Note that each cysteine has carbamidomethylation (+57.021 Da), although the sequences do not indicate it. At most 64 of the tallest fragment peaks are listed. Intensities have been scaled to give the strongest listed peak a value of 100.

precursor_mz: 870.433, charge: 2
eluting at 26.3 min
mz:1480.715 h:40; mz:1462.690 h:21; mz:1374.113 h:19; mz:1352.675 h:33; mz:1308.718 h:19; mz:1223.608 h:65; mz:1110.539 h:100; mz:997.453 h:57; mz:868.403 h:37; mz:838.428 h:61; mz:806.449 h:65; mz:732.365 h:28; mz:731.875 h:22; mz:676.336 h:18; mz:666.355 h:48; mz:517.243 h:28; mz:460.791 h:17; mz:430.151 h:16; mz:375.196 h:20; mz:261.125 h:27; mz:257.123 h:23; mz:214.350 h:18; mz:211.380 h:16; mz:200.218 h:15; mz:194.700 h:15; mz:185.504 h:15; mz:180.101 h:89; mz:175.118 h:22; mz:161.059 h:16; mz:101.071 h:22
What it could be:
1. LM(ox)QQLLESDKYAER [0.99]
Modifications: oxidation on M2
Elemental formula: C74H122N20O26S
Explained intensity: 55%
Bond coverage: 9 of 13
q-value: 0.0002
Order not fixed by the main ion series: L1-M2, S8-D9, K10-Y11, A12-E13
Fragment assignments: {"175.118": "y1", "375.196": "y3", "666.355": "y5", "868.403": "y7", "997.453": "y8", "1110.539": "y9", "1223.608": "y10", "676.336": "y11(2+)", "261.125": "b2", "517.243": "b4", "1462.690": "y12-17", "838.428": "precursor-64(2+)", "257.123": "int. QQ", "101.071": "immonium Q"}

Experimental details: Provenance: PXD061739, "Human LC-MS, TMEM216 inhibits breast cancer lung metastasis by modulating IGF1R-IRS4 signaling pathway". Source organism: Homo sapiens. Sample conditions: strain: 293FT; material: cells; genotype: Flag-TMEM216 expression; treatment: Flag pull-down, bait TMEM216; extract: anti-Flag affinity eluate, SDS-PAGE gel band. Proteolytic enzyme: trypsin. Fragmentation: HCD; instrument: Q Exactive.